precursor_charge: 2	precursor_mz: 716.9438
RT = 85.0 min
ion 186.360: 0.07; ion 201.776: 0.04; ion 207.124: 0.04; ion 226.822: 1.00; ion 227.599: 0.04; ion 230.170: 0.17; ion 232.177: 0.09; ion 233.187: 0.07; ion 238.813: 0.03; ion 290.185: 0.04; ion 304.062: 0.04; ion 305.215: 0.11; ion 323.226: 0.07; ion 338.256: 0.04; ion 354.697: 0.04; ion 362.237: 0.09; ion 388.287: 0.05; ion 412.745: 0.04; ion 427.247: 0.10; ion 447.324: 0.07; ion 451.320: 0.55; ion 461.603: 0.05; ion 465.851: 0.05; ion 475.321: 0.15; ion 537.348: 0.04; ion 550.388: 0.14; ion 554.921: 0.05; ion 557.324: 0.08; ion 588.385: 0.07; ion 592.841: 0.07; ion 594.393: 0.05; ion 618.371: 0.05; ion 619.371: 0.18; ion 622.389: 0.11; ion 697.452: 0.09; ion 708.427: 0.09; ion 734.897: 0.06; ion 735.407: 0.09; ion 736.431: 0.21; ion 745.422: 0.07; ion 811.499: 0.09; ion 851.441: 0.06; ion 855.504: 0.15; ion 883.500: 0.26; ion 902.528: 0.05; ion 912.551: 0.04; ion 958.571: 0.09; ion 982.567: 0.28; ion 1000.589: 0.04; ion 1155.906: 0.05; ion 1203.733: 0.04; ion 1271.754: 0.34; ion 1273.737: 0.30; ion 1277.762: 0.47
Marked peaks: 451.320 -> y_1 | 550.388 -> y_2 | 697.452 -> y_3 | 811.499 -> y_4 | 958.571 -> y_5 | 362.237 -> b_1 | 475.321 -> b_2 | 622.389 -> b_3 | 736.431 -> b_4 | 883.500 -> b_5 | 982.567 -> b_6 | 447.324 -> a_2 | 594.393 -> a_3 | 855.504 -> a_5 | 708.427 -> precursor-NH3++ | 305.215 -> tag ion
Peptide call: [TMTpro]-GLFNFVK[TMTpro] [near certain, 99%]
PTMs: a TMTpro tag on the N-terminus and a TMTpro tag on K7 | Monoisotopic mass: 1431.8735 Da | Matched intensity: 37% | Bonds covered: 6 of 6 | Measured neutral mass: 1431.873 Da

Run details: For digestion, trypsin was used. Instrument of acquisition: Orbitrap Fusion Lumos.